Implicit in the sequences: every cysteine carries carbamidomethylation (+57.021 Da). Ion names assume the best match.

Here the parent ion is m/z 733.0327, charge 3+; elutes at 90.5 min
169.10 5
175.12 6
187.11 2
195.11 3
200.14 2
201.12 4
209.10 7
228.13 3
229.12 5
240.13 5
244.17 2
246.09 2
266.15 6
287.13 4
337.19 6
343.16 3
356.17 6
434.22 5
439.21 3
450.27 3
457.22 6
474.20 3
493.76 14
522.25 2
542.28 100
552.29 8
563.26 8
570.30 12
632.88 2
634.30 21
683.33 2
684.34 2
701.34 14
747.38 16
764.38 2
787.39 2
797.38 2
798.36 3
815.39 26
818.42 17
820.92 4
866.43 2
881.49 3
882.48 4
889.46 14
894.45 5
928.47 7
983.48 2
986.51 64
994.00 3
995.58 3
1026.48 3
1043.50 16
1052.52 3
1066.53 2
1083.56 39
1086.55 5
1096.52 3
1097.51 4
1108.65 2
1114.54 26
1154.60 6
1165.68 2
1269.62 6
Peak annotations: 169.10 [int. AP]; 175.12 [y1]; 195.11 [int. PP]; 200.14 [int. NI-CO]; 201.12 [int. ID-CO]; 209.10 [b2]; 228.13 [int. NI]; 229.12 [int. ID]; 240.13 [int. PAA]; 246.09 [int. MN]; 266.15 [int. APP]; 337.19 [int. APPA]; 343.16 [int. NID]; 356.17 [b3]; 434.22 [y3]; 439.21 [b4-H2O]; 450.27 [int. PPAAL]; 457.22 [b4]; 474.20 [int. MNID]; 493.76 [y9 2+]; 522.25 [b9 2+]; 542.28 [y10 2+]; 552.29 [b5-H2O]; 563.26 [y4]; 570.30 [b5]; 634.30 [y5]; 683.33 [b6-H2O]; 701.34 [b6]; 747.38 [y6]; 787.39 [a7]; 797.38 [b7-H2O]; 798.36 [b7-NH3]; 815.39 [b7]; 818.42 [y7]; 889.46 [y8]; 928.47 [b8]; 986.51 [y9]; 1026.48 [b9-NH3]; 1043.50 [b9]; 1066.53 [y10-NH3]; 1083.56 [y10]; 1086.55 [a10]; 1096.52 [b10-H2O]; 1097.51 [b10-NH3]; 1114.54 [b10]; 1154.60 [y11]; 1269.62 [y12]
Best match: AHFTLMNIDAPPAALAEMQR (99%)
Mods: none
Formula: C96H153N27O28S2
Calculated monoisotopic mass: 2196.0820 Da
Mass error: -2.6 ppm
Cleavages seen: 17 of 19
Protein: Small ribosomal subunit protein bS6 (rpsF, A0A3G8M8W6)
Residues: 58-77

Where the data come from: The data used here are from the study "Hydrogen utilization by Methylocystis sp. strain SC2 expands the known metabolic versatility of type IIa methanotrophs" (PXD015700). organism=Methylocystis hydrogenophila. Recorded for this sample: strain: SC2; material: cells. enzyme=trypsin. Acquired on Q Exactive.